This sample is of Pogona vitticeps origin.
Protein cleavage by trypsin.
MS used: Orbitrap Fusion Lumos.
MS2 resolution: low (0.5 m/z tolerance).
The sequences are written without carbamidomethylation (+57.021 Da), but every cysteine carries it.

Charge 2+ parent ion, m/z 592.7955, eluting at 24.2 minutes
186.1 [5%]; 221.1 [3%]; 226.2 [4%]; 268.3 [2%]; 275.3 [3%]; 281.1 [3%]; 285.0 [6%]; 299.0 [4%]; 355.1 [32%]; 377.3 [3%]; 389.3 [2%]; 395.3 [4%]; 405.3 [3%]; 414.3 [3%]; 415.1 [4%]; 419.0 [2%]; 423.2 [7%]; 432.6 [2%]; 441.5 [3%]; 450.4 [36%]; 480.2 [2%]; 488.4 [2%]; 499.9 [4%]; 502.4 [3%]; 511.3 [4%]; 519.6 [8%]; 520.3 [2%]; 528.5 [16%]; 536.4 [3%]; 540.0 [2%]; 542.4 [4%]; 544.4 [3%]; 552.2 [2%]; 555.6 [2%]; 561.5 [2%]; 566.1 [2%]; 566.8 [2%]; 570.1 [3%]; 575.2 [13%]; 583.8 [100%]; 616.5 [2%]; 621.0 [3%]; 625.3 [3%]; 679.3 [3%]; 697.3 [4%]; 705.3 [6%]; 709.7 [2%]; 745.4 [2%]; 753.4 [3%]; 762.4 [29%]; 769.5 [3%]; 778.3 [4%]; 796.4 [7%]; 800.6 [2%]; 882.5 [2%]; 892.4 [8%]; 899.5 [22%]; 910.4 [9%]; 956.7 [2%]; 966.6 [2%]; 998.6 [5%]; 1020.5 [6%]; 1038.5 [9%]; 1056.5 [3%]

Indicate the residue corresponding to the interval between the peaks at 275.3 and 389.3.
The residue mass of asparagine (N) is 114.0, which matches the gap of 114.0.

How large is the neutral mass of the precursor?
(m/z − 1.00728) × 2 = 1183.576 Da.

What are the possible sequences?
EGVHGGCVNKK (confidence 99%)

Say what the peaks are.
- y2, 275.3
- y3, 389.3
- y4, 488.4
- y6, 705.3
- y7, 762.4
- y8, 899.5
- y8++, 450.4
- y9, 998.6
- y9++, 499.9
- y10++, 528.5
- b4, 423.2
- b5, 480.2
- b7, 697.3
- b8, 796.4
- b9, 910.4
- b10, 1038.5
- y7-NH3, 745.4
- b4-H2O, 405.3
- b7-H2O, 679.3
- b8-H2O, 778.3
- b9-H2O, 892.4
- b10-H2O, 1020.5
- a4, 395.3
- prec-H2O++, 583.8